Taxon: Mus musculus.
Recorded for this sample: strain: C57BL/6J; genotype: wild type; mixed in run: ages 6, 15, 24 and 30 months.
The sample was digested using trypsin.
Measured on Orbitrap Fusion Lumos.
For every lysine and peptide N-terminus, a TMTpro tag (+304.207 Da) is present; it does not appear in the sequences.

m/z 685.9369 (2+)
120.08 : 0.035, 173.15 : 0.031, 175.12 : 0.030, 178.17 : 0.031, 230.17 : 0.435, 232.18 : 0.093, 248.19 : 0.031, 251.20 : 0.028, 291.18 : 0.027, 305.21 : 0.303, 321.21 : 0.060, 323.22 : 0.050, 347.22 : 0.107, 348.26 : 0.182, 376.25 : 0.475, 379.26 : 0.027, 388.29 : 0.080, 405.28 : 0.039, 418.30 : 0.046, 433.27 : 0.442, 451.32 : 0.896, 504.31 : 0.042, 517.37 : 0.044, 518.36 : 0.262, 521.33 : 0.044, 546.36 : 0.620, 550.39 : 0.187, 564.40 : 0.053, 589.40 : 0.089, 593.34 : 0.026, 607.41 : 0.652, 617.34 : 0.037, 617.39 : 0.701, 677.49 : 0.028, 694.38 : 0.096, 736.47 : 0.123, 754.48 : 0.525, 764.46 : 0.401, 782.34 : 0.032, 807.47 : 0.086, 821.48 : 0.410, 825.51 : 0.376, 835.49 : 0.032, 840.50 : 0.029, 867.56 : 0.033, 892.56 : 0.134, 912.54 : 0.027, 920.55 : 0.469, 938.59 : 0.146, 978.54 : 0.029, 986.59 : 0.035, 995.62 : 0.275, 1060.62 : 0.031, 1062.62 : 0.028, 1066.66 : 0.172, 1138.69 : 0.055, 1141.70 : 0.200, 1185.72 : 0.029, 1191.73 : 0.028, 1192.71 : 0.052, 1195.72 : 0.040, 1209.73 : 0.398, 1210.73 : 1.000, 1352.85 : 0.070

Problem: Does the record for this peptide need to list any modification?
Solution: Modifications to report: none.

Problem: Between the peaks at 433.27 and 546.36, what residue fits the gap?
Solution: A difference of 113.09 is observed; it matches leucine or isoleucine (L/I), residue mass 113.08.

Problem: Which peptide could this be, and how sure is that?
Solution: {"AGLAFGVK": "99%"}

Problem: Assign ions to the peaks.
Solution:
- 120.08: F immonium
- 305.21: tag ion
- 348.26: a1
- 376.25: b1
- 405.28: a2
- 433.27: b2
- 451.32: y1
- 518.36: a3
- 546.36: b3
- 550.39: y2
- 589.40: y3-H2O
- 607.41: y3
- 617.39: b4
- 736.47: y4-H2O
- 754.48: y4
- 764.46: b5
- 821.48: b6
- 825.51: y5
- 892.56: a7
- 920.55: b7
- 938.59: y6
- 995.62: y7

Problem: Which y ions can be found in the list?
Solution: y1, y2, y3, y4, y5, y6 and y7.

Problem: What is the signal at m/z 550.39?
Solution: m/z 550.39 is due to y2, that is, the last 2 residues (VK), charge 1+.

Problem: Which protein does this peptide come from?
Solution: Hydroxyproline dehydrogenase (Prodh2, Q8VCZ9), residues 294 to 301.

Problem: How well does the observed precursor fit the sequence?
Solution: theoretical_mz=685.9362; error=+1.0 ppm.